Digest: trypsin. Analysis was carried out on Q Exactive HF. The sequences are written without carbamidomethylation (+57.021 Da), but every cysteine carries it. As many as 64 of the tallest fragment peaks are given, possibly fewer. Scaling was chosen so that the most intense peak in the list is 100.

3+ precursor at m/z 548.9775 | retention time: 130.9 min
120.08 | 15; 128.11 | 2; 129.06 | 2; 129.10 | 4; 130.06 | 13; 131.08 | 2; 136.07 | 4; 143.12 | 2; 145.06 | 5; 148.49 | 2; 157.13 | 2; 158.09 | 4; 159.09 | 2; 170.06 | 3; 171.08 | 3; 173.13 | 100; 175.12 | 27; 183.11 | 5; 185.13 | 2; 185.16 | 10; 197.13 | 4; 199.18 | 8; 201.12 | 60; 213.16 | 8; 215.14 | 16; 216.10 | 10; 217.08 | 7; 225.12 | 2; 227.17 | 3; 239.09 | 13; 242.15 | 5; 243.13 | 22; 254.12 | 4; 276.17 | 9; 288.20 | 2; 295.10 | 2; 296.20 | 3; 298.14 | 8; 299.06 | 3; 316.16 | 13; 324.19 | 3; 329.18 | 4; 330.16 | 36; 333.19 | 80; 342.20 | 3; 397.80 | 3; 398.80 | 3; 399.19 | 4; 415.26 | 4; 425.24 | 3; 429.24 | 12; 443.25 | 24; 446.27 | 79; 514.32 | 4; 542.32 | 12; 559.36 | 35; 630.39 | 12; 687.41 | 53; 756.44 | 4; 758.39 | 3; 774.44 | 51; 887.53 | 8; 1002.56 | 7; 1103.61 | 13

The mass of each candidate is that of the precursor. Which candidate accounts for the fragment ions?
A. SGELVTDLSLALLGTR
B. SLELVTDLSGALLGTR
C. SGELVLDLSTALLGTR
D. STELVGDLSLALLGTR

Selected: B, SLELVTDLSGALLGTR. b and y ions matched: 7 for A, 16 for B, 7 for C and 6 for D.

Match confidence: 0.99
Matched peaks:
- y1, 175.12
- y2, 276.17
- y3, 333.19
- y4, 446.27
- y5, 559.36
- y6, 630.39
- y7, 687.41
- y8, 774.44
- y9, 887.53
- y10, 1002.56
- y11, 1103.61
- b2, 201.12
- b3, 330.16
- b4, 443.25
- b5, 542.32
- b7, 758.39
- y1-NH3, 158.09
- y3-NH3, 316.16
- y4-NH3, 429.24
- y8-H2O, 756.44
- b2-H2O, 183.11
- b4-H2O, 425.24
- a2, 173.13
- a4, 415.26
- a5, 514.32
- int. GA, 129.06
- int. SG, 145.06
- int. AL-CO, 157.13
- int. AL, 185.13
- int. LV-CO, 185.16
- int. LL-CO, 199.18
- int. LV, 213.16
- int. LE-CO, 215.14
- int. SGA, 216.10
- int. TD, 217.08
- int. LE-H2O, 225.12
- int. LL, 227.17
- int. GAL, 242.15
- int. LE, 243.13
- int. ELV-H2O, 324.19
- int. LSGA, 329.18
- int. ELV, 342.20